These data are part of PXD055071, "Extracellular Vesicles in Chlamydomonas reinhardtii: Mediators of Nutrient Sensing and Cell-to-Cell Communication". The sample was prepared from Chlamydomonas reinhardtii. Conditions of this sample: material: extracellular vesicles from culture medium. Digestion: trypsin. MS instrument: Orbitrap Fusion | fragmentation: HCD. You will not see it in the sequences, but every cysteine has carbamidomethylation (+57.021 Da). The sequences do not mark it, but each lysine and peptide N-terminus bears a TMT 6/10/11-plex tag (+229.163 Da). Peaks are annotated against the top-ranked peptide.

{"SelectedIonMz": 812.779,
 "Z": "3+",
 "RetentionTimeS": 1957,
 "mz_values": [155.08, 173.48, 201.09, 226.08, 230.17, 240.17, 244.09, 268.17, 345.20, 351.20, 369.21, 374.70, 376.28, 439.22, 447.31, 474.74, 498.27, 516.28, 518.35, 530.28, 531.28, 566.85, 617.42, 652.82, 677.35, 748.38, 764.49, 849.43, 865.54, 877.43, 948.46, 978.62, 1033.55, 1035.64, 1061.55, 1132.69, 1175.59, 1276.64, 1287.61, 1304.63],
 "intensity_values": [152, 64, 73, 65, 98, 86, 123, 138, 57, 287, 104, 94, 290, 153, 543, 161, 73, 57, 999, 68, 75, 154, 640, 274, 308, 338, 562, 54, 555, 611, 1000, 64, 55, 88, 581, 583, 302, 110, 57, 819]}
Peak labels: 948.46 -> b7; 518.35 -> y3; 1304.63 -> b10; 617.42 -> y4; 877.43 -> b6; 1132.69 -> y9; 1061.55 -> b8; 764.49 -> y5; 865.54 -> y6; 447.31 -> y2; 748.38 -> b5; 677.35 -> b4; 1175.59 -> b9; 376.28 -> y1; 566.85 -> y9^2; 155.08 -> int PG; 268.17 -> int PGL; 244.09 -> int NE; 1276.64 -> a10; 369.21 -> int PGLT; 230.17 -> tag ion; 1035.64 -> y8; 201.09 -> int AE; 530.28 -> b3; 226.08 -> int NE-H2O; 978.62 -> y7; 345.20 -> b1; 1287.61 -> b10-NH3; 516.28 -> int PGLTF; 1033.55 -> a8; 849.43 -> a6
First choice: DQGFAEAINEPGLTFVAAK, 0.99
Mods: only the fixed ones
Formula: C105[13C]8H176N24[15N]2O33
Explained intensity: 88%
Residues the ladder does not order: Q2-G3